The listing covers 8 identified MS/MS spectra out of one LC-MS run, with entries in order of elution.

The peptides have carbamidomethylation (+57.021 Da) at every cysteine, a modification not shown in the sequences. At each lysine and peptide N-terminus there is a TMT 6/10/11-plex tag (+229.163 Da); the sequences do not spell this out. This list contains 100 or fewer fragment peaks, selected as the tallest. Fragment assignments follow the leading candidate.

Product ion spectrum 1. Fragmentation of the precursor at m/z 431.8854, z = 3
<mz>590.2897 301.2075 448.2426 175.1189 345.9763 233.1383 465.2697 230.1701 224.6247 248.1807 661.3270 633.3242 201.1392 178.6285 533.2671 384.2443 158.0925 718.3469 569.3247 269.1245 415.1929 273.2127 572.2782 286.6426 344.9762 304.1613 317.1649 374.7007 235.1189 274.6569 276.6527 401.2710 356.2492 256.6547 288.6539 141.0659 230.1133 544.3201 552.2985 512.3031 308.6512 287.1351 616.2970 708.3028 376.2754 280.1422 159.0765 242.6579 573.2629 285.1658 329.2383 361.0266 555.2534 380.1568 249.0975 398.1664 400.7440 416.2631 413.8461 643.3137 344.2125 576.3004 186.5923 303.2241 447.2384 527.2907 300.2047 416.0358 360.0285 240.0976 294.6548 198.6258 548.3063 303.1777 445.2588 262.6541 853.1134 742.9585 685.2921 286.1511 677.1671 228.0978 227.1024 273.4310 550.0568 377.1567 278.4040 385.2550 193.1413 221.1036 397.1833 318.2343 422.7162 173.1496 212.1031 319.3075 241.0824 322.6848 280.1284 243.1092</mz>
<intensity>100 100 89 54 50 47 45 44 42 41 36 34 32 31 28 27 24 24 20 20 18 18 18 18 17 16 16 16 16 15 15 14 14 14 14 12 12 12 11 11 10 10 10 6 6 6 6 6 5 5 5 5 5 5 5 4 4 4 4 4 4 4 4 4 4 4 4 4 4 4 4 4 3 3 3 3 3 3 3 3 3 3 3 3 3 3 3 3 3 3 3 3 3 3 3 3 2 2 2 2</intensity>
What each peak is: 175.1189 [y1] | 304.1613 [y2] | 533.2671 [y4] | 590.2897 [y5] | 661.3270 [y6] | 718.3469 [y7] | 301.2075 [b1] | 448.2426 [b2] | 576.3004 [b3] | 633.3242 [b4] | 158.0925 [y1-NH3] | 286.1511 [y2-H2O] | 287.1351 [y2-NH3] | 415.1929 [y3-NH3] | 572.2782 [y5-H2O] | 573.2629 [y5-NH3] | 286.6426 [y5-H2O++] | 643.3137 [y6-H2O] | 384.2443 [b2-CH4SO] | 512.3031 [b3-CH4SO] | 569.3247 [b4-CH4SO] | 616.2970 [b4-NH3] | 273.2127 [a1] | 548.3063 [a3] | 141.0659 [internal GT-H2O] | 159.0765 [internal GT] | 212.1031 [internal TQ-H2O] | 230.1133 [internal TQ] | 230.1701 [whole tag]
Ranked matches:
- AM(+15.99)QGAGTQER [99%]
Theoretical neutral mass: 1292.6346 Da
Cleavages seen: 8 of 9
From protein: Annexin A7 (ANXA7, P20073)

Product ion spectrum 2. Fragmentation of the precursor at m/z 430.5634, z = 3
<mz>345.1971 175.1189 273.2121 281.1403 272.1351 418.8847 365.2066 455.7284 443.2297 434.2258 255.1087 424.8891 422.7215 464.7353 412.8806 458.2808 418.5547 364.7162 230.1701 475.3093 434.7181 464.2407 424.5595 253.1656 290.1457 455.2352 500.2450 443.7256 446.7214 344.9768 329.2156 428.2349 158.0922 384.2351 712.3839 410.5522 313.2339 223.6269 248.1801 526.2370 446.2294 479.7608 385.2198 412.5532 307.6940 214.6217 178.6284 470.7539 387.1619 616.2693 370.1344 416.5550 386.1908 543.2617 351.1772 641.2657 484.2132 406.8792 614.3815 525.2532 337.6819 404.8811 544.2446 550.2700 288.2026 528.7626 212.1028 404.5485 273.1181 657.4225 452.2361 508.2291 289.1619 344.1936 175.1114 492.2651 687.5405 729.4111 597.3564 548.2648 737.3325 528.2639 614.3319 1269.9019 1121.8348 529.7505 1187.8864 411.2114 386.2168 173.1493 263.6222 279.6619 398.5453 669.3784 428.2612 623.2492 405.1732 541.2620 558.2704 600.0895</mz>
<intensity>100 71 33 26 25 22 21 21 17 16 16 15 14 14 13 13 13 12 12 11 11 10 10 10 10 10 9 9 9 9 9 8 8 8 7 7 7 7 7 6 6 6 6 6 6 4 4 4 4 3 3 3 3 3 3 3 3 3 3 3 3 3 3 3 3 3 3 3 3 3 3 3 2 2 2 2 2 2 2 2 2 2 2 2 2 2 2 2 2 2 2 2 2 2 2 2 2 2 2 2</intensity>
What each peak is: 175.1189 [y1] | 290.1457 [y2] | 223.6269 [y3++] | 281.1403 [y4++] | 345.1971 [b1] | 458.2808 [b2] | 614.3815 [b3] | 307.6940 [b3++] | 729.4111 [b4] | 365.2066 [b4++] | 422.7215 [b5++] | 158.0922 [y1-NH3] | 272.1351 [y2-H2O] | 273.1181 [y2-NH3] | 428.2349 [y3-H2O] | 214.6217 [y3-H2O++] | 543.2617 [y4-H2O] | 544.2446 [y4-NH3] | 464.2407 [y7-H2O++] | 464.7353 [y7-NH3++] | 597.3564 [b3-NH3] | 712.3839 [b4-NH3] | 424.5595 [p-H2O+++] | 424.8891 [p-NH3+++] | 385.2198 [internal LRD] | 387.1619 [internal RDD] | 500.2450 [internal LRDD] | 230.1701 [whole tag]
Ranked matches:
- DLRDDRDR [99%]
Theoretical neutral mass: 1288.6687 Da
Cleavages seen: 7 of 7
From protein: Eukaryotic translation initiation factor 3 subunit A (EIF3A, Q14152)

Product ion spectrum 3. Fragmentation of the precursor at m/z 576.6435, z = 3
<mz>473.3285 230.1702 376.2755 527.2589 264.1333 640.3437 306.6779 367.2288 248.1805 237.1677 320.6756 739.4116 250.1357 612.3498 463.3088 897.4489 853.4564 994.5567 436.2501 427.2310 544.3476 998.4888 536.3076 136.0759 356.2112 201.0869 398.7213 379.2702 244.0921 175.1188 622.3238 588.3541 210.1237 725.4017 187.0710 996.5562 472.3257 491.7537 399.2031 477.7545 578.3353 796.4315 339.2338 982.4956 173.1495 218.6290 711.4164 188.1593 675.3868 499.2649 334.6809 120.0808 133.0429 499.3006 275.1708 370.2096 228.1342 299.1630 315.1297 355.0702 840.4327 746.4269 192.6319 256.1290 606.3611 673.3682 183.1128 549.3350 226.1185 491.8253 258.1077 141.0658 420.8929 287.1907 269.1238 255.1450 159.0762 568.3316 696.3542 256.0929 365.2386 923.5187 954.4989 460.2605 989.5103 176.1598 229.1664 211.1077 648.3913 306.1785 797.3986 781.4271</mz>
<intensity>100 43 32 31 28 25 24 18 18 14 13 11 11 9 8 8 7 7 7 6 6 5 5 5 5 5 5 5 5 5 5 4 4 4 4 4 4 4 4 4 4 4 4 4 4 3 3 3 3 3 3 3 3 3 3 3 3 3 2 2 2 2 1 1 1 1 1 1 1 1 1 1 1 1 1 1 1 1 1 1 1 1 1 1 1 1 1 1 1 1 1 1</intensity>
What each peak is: 376.2755 [y1] | 473.3285 [y2] | 237.1677 [y2++] | 588.3541 [y3] | 675.3868 [y4] | 746.4269 [y5] | 989.5103 [y8] | 367.2288 [b1] | 527.2589 [b2] | 264.1333 [b2++] | 640.3437 [b3] | 320.6756 [b3++] | 739.4116 [b4] | 370.2096 [b4++] | 796.4315 [b5] | 398.7213 [b5++] | 853.4564 [b6] | 427.2310 [b6++] | 982.4956 [b7] | 491.7537 [b7++] | 339.2338 [a1] | 499.2649 [a2] | 612.3498 [a3] | 711.4164 [a4] | 954.4989 [a7] | 141.0658 [internal AS-H2O] | 159.0762 [internal AS] | 187.0710 [internal GE] | 201.0869 [internal EA] | 244.0921 [internal GGE] | 258.1077 [internal GEA] | 315.1297 [internal GGEA] | 133.0429 [immonium C(cam)] | 230.1702 [whole tag]
Ranked matches:
- HCLVGGEASDPK [99%]
Theoretical neutral mass: 1726.9078 Da
Cleavages seen: 11 of 11
From protein: Galactose-3-O-sulfotransferase 4 (GAL3ST4, Q96RP7)

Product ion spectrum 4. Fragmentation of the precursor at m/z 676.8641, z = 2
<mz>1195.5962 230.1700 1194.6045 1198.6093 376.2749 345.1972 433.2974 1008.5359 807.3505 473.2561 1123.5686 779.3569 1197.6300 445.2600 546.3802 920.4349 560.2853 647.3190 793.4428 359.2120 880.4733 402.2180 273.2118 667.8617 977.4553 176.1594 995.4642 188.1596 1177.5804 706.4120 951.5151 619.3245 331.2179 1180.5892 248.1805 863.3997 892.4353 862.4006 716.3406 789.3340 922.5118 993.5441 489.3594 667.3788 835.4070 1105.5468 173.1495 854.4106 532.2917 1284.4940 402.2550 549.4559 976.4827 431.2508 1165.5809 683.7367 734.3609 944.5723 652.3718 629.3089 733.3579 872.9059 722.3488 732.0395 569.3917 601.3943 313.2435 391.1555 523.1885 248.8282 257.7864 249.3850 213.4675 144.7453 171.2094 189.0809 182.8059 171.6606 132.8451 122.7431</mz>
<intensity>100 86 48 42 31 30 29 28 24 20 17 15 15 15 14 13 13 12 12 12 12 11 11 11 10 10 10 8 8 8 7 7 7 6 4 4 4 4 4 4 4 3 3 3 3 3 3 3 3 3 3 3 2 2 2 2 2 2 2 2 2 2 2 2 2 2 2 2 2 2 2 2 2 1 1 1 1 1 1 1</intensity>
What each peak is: 376.2749 [y1] | 433.2974 [y2] | 546.3802 [y3] | 706.4120 [y4] | 793.4428 [y5] | 880.4733 [y6] | 951.5151 [y7] | 1008.5359 [y8] | 345.1972 [b1] | 402.2180 [b2] | 473.2561 [b3] | 560.2853 [b4] | 647.3190 [b5] | 807.3505 [b6] | 920.4349 [b7] | 977.4553 [b8] | 629.3089 [b5-H2O] | 789.3340 [b6-H2O] | 445.2600 [a3] | 532.2917 [a4] | 619.3245 [a5] | 779.3569 [a6] | 892.4353 [a7] | 667.8617 [p-H2O++] | 230.1700 [whole tag]
Ranked matches:
- DGASSCLGK [99%]
Theoretical neutral mass: 1351.7171 Da
Cleavages seen: 8 of 8
From protein: Gasdermin-B (GSDMB, Q8TAX9)

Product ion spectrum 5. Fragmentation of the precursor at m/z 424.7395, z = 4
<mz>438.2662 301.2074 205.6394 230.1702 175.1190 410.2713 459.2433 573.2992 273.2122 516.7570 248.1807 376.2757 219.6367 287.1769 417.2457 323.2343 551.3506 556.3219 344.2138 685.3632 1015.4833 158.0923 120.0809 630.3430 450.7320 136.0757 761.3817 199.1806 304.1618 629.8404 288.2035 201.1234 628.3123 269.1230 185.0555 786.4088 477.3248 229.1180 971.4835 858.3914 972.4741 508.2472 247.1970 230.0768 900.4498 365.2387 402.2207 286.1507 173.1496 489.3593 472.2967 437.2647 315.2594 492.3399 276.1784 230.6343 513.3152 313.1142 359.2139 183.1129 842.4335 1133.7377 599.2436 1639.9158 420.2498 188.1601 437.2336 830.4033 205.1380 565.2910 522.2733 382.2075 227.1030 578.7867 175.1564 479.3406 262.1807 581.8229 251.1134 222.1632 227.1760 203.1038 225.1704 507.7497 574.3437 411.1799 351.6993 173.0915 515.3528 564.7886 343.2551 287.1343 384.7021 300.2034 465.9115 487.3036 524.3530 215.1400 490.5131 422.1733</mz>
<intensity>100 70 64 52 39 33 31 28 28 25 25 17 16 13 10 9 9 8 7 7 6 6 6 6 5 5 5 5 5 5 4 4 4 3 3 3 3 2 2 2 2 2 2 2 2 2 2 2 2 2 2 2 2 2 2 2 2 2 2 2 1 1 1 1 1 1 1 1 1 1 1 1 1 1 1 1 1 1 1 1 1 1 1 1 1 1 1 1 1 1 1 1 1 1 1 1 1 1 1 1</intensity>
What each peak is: 175.1190 [y1] | 304.1618 [y2] | 417.2457 [y3] | 287.1769 [y4++] | 351.6993 [y5++] | 402.2207 [y6++] | 459.2433 [y7++] | 516.7570 [y8++] | 573.2992 [y9++] | 629.8404 [y10++] | 465.9115 [y11+++] | 301.2074 [b1] | 438.2662 [b2] | 219.6367 [b2++] | 551.3506 [b3] | 276.1784 [b3++] | 158.0923 [y1-NH3] | 286.1507 [y2-H2O] | 287.1343 [y2-NH3] | 556.3219 [y4-NH3] | 685.3632 [y5-NH3] | 786.4088 [y6-NH3] | 900.4498 [y7-NH3] | 450.7320 [y7-NH3++] | 1015.4833 [y8-NH3] | 507.7497 [y8-H2O++] | 508.2472 [y8-NH3++] | 564.7886 [y9-NH3++] | 273.2122 [a1] | 410.2713 [a2] | 199.1806 [internal LL-CO] | 201.1234 [internal LD-CO] | 227.1760 [internal LL] | 229.1180 [internal LD] | 230.0768 [internal DN] | 230.1702 [whole tag] | 565.2910 [y9-NH3++ 13C] | 630.3430 [y10++ 13C]
Ranked matches:
- AHLLDNTERLER [99%]
Theoretical neutral mass: 1694.9267 Da
Cleavages seen: 11 of 11
From protein: Vesicle transport through interaction with t-SNAREs homolog 1A (VTI1A, Q96AJ9)

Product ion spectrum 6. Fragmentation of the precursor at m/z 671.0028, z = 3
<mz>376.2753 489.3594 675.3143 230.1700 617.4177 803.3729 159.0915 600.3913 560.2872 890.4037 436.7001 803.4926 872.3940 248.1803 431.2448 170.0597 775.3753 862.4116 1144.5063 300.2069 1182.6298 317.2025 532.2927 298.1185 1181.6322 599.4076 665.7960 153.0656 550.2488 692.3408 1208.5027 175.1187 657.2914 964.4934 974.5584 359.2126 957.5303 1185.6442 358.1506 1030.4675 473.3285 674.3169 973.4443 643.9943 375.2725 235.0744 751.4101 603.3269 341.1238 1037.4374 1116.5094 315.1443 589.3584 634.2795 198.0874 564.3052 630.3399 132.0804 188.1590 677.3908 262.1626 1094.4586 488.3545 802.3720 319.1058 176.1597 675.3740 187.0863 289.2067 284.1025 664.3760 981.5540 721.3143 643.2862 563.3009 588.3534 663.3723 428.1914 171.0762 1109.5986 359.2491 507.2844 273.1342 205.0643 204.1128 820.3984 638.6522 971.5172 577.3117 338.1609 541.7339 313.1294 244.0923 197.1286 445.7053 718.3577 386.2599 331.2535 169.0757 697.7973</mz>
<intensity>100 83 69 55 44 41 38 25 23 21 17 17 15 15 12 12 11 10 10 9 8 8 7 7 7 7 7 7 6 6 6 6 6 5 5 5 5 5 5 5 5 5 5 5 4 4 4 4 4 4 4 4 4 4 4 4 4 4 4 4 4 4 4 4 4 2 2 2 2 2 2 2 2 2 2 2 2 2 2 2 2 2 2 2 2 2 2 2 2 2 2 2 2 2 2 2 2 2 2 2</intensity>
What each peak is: 376.2753 [y1] | 489.3594 [y2] | 617.4177 [y3] | 803.4926 [y4] | 974.5584 [y6] | 317.2025 [b1] | 431.2448 [b2] | 560.2872 [b3] | 675.3143 [b4] | 803.3729 [b5] | 890.4037 [b6] | 1037.4374 [b7] | 1094.4586 [b8] | 1208.5027 [b9] | 359.2491 [y1-NH3] | 599.4076 [y3-H2O] | 600.3913 [y3-NH3] | 957.5303 [y6-NH3] | 872.3940 [b6-H2O] | 973.4443 [b7-CH4SO] | 1030.4675 [b8-CH4SO] | 1144.5063 [b9-CH4SO] | 289.2067 [a1] | 532.2927 [a3] | 775.3753 [a5] | 862.4116 [a6] | 205.0643 [internal M(+15.99)G] | 235.0744 [internal SM(+15.99)] | 244.0923 [internal NE] | 315.1443 [internal WQ] | 319.1058 [internal M(+15.99)GN] | 358.1506 [internal GNW] | 159.0915 [immonium W] | 230.1700 [whole tag]
Ranked matches:
- SNEDQSM(+15.99)GNWQIK [99%]
Theoretical neutral mass: 2009.9882 Da
Cleavages seen: 12 of 12
From protein: Prelamin-A/C (LMNA, P02545)

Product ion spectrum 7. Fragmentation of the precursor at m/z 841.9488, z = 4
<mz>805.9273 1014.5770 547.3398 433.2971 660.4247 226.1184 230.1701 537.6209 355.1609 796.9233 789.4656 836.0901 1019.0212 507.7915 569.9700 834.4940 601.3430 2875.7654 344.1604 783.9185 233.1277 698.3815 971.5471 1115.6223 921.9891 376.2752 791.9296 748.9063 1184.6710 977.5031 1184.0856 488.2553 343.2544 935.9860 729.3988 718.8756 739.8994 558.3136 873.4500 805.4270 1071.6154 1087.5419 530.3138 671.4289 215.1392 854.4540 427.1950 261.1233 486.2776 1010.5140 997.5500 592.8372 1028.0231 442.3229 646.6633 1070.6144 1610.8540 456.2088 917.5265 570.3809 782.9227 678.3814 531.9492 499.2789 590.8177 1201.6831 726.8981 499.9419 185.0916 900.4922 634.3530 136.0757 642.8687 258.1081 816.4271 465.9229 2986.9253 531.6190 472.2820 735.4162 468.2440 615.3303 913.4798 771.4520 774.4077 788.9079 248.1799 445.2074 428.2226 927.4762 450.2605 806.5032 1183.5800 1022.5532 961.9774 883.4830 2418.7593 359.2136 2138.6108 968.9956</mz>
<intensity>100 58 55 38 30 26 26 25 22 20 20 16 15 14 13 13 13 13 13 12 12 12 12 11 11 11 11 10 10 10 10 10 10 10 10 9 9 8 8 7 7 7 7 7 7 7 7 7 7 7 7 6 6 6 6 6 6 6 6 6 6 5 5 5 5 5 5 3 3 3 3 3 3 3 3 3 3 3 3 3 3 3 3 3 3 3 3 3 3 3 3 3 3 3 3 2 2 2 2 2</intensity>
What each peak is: 376.2752 [y1] | 433.2971 [y2] | 547.3398 [y3] | 660.4247 [y4] | 789.4656 [y5] | 917.5265 [y6] | 1014.5770 [y7] | 507.7915 [y7++] | 1115.6223 [y8] | 558.3136 [y8++] | 343.2544 [b1] | 442.3229 [b2] | 570.3809 [b3] | 671.4289 [b4] | 834.4940 [b5] | 971.5471 [b6] | 486.2776 [b6++] | 1070.6144 [b7] | 1184.6710 [b8] | 592.8372 [b8++] | 530.3138 [y3-NH3] | 771.4520 [y5-H2O] | 900.4922 [y6-NH3] | 450.2605 [y6-H2O++] | 997.5500 [y7-NH3] | 499.2789 [y7-NH3++] | 1610.8540 [b13-CH4SO] | 355.1609 [internal PQE] | 456.2088 [internal TPQE] | 468.2440 [internal PQEI] | 136.0757 [immonium Y] | 230.1701 [whole tag] | 1071.6154 [b7 13C]
Ranked matches:
- IVQTYHVNM(+15.99)AGTNPYTTITPQEINGK [99%]
Theoretical neutral mass: 3363.7539 Da
Cleavages seen: 16 of 25
From protein: Alpha-actinin-1 (ACTN1, P12814)

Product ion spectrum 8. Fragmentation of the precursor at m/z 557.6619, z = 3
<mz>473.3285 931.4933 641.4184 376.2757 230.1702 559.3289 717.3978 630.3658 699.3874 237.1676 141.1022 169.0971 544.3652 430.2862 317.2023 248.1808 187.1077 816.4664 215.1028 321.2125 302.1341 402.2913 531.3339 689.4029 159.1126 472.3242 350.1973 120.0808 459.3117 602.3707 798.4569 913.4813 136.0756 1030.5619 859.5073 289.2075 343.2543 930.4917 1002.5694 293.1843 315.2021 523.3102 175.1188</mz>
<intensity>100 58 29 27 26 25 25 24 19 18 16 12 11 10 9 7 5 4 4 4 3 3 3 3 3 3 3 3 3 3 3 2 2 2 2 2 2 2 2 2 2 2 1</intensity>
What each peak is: 376.2757 [y1] | 473.3285 [y2] | 237.1676 [y2++] | 544.3652 [y3] | 641.4184 [y4] | 321.2125 [y4++] | 317.2023 [b1] | 430.2862 [b2] | 559.3289 [b3] | 630.3658 [b4] | 717.3978 [b5] | 816.4664 [b6] | 931.4933 [b7] | 1030.5619 [b8] | 699.3874 [b5-H2O] | 798.4569 [b6-H2O] | 913.4813 [b7-H2O] | 289.2075 [a1] | 402.2913 [a2] | 531.3339 [a3] | 602.3707 [a4] | 689.4029 [a5] | 1002.5694 [a8] | 141.1022 [internal PA-CO] | 159.1126 [internal SV-CO] | 169.0971 [internal PA] | 187.1077 [internal SV] | 215.1028 [internal VD] | 302.1341 [internal SVD] | 230.1702 [whole tag]
Ranked matches:
- SIEASVDVPAPK [99%]
Theoretical neutral mass: 1669.9656 Da
Cleavages seen: 11 of 11
From protein: Protein AHNAK2 (AHNAK2, Q8IVF2)

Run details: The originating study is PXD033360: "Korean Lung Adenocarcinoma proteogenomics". Organism(s): Homo sapiens. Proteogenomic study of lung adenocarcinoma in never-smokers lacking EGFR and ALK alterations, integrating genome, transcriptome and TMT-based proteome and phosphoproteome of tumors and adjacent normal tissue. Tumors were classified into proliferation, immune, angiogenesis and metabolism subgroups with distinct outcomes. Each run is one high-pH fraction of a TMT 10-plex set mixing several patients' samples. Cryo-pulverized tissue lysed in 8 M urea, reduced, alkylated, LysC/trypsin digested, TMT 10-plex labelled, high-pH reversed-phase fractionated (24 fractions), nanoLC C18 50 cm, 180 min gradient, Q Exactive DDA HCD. Sample details: material: lung tissue; clinical group: never-smoker lung adenocarcinoma without EGFR or ALK alteration; extract: tryptic peptides, high-pH reversed-phase fraction, global proteome; fraction: 12. The proteins had been digested by trypsin. MS/MS on Q Exactive, fragmentation by HCD.